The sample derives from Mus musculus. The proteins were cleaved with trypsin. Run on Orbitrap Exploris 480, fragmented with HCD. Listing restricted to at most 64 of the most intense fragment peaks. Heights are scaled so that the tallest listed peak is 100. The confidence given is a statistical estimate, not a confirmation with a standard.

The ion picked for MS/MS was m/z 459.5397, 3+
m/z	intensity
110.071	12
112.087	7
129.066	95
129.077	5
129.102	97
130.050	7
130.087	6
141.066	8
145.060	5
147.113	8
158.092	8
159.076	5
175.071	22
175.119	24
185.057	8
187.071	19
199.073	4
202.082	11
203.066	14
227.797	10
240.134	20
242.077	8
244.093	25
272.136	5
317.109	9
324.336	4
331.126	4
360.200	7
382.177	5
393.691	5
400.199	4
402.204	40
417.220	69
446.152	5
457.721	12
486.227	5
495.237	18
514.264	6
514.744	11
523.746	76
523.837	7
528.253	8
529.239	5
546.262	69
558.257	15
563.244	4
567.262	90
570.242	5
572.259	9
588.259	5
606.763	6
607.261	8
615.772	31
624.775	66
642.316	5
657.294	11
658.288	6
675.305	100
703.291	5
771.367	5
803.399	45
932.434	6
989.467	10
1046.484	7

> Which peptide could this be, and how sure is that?
GADSGGEKEEGANR (prob. 99%)

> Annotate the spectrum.
imm(R-NH3): 112.09
b2: 129.07
int SG: 145.06
y1-NH3: 158.09
int AD-CO: 159.08
int DS-CO: 175.07
y1: 175.12
int DS-H2O: 185.06
int AD: 187.07
int SGG: 202.08
int DS: 203.07
b3: 244.09
y2-NH3: 272.14
int DSGG: 317.11
b4: 331.13
y3: 360.20
y7-NH3++: 393.69
y7++: 402.20
y4: 417.22
y8-H2O++: 457.72
y9-H2O++: 486.23
y9++: 495.24
y10-H2O++: 514.74
y10++: 523.75
y5-H2O: 528.25
y5-NH3: 529.24
y5: 546.26
y11-H2O++: 558.26
y11++: 567.26
y12-H2O++: 615.77
y12++: 624.78
y6-H2O: 657.29
y6: 675.31
y7: 803.40
y8: 932.43
y9: 989.47
y10: 1046.48

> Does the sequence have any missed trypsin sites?
The sequence shows 1: after K8.

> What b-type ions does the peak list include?
b2, b3 and b4.